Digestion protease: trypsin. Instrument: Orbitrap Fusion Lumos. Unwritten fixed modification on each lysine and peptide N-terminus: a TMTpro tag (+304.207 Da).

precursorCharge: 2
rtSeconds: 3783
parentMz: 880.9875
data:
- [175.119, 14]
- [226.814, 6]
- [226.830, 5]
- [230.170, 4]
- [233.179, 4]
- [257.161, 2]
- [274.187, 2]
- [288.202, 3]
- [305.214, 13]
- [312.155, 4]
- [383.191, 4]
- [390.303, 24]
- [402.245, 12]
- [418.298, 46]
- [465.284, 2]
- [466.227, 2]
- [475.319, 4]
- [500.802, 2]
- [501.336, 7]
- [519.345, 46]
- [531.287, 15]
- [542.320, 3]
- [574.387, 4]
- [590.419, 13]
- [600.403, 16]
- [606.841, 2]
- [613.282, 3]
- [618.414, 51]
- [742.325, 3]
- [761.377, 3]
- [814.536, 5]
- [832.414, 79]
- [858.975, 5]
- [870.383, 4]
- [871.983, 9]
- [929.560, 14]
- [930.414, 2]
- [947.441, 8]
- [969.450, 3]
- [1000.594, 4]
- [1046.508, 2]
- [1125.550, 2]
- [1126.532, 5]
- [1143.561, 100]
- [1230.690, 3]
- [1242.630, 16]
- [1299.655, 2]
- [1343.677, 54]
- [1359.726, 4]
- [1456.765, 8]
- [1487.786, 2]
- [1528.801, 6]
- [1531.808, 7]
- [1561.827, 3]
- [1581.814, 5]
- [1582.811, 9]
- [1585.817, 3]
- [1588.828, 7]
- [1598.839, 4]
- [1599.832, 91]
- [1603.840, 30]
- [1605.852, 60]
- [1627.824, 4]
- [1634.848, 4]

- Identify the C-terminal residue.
  R, that is, arginine.

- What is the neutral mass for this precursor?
  1759.960 Da, i.e. (m/z − 1.00728) × 2.

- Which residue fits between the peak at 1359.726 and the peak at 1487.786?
  They sit 128.060 apart, and that matches glutamine (Q) (residue mass 128.059).

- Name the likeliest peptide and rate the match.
  ITVPVDATEEQVR (prob. 0.99)

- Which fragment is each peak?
  - y1, 175.12
- y2-NH3, 257.16
- y2, 274.19
- intact tag, 305.21
- internal-PVD, 312.16
- internal-PVDA, 383.19
- a1, 390.30
- y3, 402.25
- b1, 418.30
- b2-H2O, 501.34
- b2, 519.35
- y4, 531.29
- a3, 590.42
- b3-H2O, 600.40
- internal-PVDATE, 613.28
- b3, 618.41
- y6, 761.38
- b5, 814.54
- y7, 832.41
- parent-H2O 2+, 871.98
- b6, 929.56
- y8-NH3, 930.41
- y8, 947.44
- b7, 1000.59
- y9, 1046.51
- y10-H2O, 1125.55
- y10-NH3, 1126.53
- y10, 1143.56
- b9, 1230.69
- y11, 1242.63
- y12, 1343.68
- b10, 1359.73
- b11, 1487.79

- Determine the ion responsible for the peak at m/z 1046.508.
  You are looking at y9 at m/z 1046.508, which corresponds to the last 9 residues (VDATEEQVR), charge 1+.

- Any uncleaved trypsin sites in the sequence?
  No, none.

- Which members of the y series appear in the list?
  y1, y2, y3, y4, y6, y7, y8, y9, y10, y11 and y12.